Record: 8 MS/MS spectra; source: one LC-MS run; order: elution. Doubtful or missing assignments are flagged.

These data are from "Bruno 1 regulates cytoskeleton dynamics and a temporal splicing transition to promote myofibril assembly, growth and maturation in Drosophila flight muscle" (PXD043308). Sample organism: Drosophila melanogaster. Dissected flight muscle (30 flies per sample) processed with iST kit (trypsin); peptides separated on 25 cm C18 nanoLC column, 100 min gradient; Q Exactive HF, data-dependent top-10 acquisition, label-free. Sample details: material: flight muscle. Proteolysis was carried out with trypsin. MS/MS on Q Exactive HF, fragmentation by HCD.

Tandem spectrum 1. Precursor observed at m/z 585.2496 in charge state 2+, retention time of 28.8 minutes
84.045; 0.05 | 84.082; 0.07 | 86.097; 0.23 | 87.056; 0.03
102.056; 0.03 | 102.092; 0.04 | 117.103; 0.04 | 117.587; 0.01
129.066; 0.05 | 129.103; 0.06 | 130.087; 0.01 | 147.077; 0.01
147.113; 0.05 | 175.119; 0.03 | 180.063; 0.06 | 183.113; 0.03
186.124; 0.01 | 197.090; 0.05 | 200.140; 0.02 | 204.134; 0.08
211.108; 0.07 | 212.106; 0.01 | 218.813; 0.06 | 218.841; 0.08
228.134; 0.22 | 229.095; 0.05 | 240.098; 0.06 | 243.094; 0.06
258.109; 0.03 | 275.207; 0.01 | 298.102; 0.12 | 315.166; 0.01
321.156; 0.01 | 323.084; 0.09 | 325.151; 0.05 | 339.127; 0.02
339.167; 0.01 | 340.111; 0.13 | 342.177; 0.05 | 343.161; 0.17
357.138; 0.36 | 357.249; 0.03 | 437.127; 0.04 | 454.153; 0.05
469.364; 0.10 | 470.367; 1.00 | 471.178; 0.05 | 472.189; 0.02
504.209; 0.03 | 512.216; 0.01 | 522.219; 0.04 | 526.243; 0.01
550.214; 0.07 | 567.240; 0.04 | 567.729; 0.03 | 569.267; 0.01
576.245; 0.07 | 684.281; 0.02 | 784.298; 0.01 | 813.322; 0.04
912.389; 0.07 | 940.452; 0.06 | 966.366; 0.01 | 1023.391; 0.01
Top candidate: EQVEEEAEGK and a sodium ion in place of a proton (+21.982 Da), position not fixed by the fragments, 0.40 / another sequence or form, 0.60
Annotation:
84.045 imm. E-H2O
84.082 imm. K-NH3
102.056 a1
129.103 y1-H2O
130.087 y1-NH3
147.113 y1
186.124 y2-H2O
204.134 y2
240.098 b2-H2O
258.109 b2
339.167 b3-H2O
512.216 y9-NH3(2+)
576.245 parent-H2O(2+)
684.281 y6
813.322 y7
912.389 y8
966.366 b8
1023.391 b9

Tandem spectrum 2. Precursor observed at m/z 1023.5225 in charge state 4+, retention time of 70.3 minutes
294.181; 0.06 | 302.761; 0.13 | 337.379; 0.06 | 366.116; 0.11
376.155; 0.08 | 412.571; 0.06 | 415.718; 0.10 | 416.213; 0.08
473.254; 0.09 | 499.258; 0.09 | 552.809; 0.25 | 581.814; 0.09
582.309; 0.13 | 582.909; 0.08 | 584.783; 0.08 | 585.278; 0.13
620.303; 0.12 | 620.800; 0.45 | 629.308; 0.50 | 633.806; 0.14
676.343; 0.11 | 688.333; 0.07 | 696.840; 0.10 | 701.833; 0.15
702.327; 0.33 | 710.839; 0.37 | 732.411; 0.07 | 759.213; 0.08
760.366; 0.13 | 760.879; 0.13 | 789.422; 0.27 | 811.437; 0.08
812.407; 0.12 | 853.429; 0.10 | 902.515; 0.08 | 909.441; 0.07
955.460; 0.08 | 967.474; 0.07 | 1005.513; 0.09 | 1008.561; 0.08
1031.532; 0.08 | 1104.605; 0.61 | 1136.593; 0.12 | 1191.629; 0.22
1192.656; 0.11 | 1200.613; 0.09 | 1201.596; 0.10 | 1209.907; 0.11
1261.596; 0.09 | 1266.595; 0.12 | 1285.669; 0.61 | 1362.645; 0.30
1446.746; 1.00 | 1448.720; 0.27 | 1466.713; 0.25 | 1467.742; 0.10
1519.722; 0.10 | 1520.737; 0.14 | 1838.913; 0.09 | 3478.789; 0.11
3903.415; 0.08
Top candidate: QVQQHHGGSIGGAYVPPSLTHVYAQGDISPPVFEQIFK picked at isotope +2, 0.60 / another sequence or form, 0.40
Annotation:
294.181 y2
552.809 y9(2+)
584.783 b12-H2O(2+)
585.278 b12-NH3(2+)
620.303 b13-H2O(2+)
620.800 b13-NH3(2+)
629.308 b13(2+)
701.833 b14-H2O(2+)
702.327 b14-NH3(2+)
710.839 b14(2+)
760.366 b15(2+)
811.437 y6
1104.605 y9
1136.593 y20-NH3(2+)
1191.629 y10
1285.669 y23(2+)
1519.722 b15
1520.737 b15 13C
1838.913 y16

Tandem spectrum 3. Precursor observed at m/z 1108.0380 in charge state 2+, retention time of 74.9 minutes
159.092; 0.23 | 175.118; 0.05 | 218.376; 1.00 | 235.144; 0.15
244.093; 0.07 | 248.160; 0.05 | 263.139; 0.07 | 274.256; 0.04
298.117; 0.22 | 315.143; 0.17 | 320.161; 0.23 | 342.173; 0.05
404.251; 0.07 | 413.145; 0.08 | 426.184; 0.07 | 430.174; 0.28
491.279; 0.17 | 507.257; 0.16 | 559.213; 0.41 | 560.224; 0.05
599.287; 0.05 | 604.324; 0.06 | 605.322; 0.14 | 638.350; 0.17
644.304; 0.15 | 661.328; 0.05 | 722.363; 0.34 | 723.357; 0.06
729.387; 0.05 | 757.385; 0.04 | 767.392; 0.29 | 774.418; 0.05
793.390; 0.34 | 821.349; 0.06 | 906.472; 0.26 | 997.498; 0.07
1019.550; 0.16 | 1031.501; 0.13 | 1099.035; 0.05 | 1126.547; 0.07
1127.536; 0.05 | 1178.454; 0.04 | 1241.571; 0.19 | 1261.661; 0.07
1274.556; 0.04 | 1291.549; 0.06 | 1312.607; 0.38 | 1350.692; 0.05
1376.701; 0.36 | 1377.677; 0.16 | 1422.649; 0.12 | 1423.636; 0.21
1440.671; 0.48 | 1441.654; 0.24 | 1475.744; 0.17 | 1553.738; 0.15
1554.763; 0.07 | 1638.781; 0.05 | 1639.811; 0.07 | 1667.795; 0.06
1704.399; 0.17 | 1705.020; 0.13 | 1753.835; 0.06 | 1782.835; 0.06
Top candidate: VYGLNNIQADEMVEFSSGLK picked at isotope +1, 0.90
PTMs: none
Intensity explained: 33%
Annotation:
235.144 a2
263.139 b2
320.161 b3
404.251 y4
491.279 y5
638.350 y6
644.304 b6-NH3
661.328 b6
757.385 b7-NH3
767.392 y7
774.418 b7
997.498 y9
1099.035 parent-NH3(2+)
1126.547 y10
1241.571 y11
1312.607 y12
1422.649 y13-H2O
1423.636 y13-NH3
1440.671 y13
1553.738 y14
1667.795 y15

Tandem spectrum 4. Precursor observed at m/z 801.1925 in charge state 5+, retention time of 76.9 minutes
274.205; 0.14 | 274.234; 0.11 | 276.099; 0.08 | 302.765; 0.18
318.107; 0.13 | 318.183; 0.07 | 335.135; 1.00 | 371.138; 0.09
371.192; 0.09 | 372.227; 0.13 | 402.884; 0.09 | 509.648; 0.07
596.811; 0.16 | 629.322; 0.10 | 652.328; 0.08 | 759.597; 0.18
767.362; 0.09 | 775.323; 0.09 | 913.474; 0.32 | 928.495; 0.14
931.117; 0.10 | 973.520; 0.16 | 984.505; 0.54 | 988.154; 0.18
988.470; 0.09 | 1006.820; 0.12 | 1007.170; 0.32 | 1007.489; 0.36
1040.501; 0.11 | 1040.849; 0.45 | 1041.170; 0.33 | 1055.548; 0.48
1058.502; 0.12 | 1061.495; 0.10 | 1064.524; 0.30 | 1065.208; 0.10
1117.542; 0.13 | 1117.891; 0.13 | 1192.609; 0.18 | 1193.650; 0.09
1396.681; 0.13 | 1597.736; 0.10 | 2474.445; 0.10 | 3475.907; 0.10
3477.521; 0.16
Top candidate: NGYFGISAATGGLADDHDVFHFLTTSLHAAGQVQEQPK picked at isotope +2, 0.90
PTMs: none
Intensity explained: 41%
Annotation:
318.107 b3-NH3
318.183 FGI internal
335.135 b3
372.227 y3
596.811 y11(2+)
629.322 y5
913.474 y8
931.117 y25(3+)
984.505 y9
1006.820 y28(3+)
1040.501 y29(3+)
1055.548 y10
1192.609 y11

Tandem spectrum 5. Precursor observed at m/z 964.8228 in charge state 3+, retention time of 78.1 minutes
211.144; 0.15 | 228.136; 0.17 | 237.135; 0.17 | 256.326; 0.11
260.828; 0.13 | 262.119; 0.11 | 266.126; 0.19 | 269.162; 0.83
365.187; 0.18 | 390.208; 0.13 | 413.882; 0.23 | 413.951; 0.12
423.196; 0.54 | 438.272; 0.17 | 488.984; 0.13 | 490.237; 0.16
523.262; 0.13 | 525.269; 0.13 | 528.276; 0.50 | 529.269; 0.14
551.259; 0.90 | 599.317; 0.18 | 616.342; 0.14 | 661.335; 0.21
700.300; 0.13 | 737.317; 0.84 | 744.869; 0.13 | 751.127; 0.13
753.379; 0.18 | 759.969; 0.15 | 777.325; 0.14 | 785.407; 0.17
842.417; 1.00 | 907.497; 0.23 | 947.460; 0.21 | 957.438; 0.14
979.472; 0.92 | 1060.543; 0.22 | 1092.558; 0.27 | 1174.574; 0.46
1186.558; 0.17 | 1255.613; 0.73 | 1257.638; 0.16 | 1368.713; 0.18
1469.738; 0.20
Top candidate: ADVHQGEPLLNFTTIYLHGWATGTHI picked at isotope +1, 0.99
PTMs: none
Intensity explained: 78%
Annotation:
211.144 PL internal
228.136 LN internal
237.135 VH internal
262.119 NF internal
266.126 HQ internal
269.162 y2
423.196 b4
438.272 PLLN internal
490.237 y9(2+)
523.262 a5
528.276 y5
551.259 b5
599.317 y6
661.335 b12(2+)
737.317 b7
753.379 b14-H2O(2+)
785.407 y7
842.417 y8
947.460 b9
979.472 y9
1060.543 b10
1092.558 y10
1174.574 b11
1255.613 y11
1368.713 y12
1469.738 y13

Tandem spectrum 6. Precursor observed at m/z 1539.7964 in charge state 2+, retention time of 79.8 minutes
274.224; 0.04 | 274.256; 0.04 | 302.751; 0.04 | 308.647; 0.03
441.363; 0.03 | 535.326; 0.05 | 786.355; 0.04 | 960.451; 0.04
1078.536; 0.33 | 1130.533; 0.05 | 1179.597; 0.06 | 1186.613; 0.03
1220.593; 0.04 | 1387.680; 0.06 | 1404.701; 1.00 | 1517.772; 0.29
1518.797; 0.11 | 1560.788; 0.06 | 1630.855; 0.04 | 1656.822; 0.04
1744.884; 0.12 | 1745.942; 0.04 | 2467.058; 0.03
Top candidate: ATELTNSLFDQINILPQTPETSEFLQK picked at isotope +1, 0.90
PTMs: none
Intensity explained: 82%
Annotation:
535.326 y4
960.451 b9-NH3
1078.536 y9
1179.597 y10
1220.593 b11
1387.680 y12-NH3
1404.701 y12
1517.772 y13
1560.788 b14
1630.855 y14
1656.822 b15-NH3
1744.884 y15

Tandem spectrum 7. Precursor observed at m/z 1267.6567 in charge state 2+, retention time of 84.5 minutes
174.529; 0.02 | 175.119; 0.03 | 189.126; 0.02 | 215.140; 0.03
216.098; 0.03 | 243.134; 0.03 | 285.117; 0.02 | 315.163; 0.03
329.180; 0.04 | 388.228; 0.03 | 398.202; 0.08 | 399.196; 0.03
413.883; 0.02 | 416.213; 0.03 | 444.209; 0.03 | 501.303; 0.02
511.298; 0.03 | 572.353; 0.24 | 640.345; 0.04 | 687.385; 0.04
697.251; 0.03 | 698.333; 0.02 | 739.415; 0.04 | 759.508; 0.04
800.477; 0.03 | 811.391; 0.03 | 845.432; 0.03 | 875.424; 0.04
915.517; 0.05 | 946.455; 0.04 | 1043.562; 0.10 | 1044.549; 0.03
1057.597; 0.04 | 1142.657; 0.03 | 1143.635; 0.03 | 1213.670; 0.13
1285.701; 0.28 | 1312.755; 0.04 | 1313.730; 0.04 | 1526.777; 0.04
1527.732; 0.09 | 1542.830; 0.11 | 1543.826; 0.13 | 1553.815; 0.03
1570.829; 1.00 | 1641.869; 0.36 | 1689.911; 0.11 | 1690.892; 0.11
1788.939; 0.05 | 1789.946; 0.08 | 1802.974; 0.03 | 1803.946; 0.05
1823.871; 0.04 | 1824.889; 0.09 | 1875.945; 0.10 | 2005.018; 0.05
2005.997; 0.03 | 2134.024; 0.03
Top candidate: LTNSIESFAPSTPMGSLLDALNVR picked at isotope +1, 0.99
PTMs: none
Intensity explained: 61%
Annotation:
175.119 y1
215.140 b2
216.098 TN internal
243.134 IE internal
329.180 b3
388.228 y3
398.202 b4-H2O
416.213 b4
444.209 NSIE internal
511.298 b5-H2O
572.353 y5
687.385 y6
800.477 y7
875.424 b8-NH3
946.455 b9-NH3
1057.597 y10
1285.701 y12
1553.815 y15-NH3
1570.829 y15
1641.869 y16
1788.939 y17
1789.946 y17 13C
1875.945 y18
2005.018 y19

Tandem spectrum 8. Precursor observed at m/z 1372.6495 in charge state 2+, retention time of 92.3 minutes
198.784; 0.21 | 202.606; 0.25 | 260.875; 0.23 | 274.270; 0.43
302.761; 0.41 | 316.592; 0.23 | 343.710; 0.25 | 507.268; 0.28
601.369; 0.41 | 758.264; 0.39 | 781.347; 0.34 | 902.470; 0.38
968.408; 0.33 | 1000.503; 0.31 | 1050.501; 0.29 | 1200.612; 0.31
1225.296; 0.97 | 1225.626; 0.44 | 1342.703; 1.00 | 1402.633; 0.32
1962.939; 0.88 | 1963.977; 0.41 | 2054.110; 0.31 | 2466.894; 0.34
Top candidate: DENTLAHGETFADAANAIWDLLAER picked at isotope +1, 0.60 / another sequence or form, 0.40
Annotation:
601.369 y5
781.347 b7
902.470 y7
1050.501 y19(2+)
1342.703 y12
1962.939 y18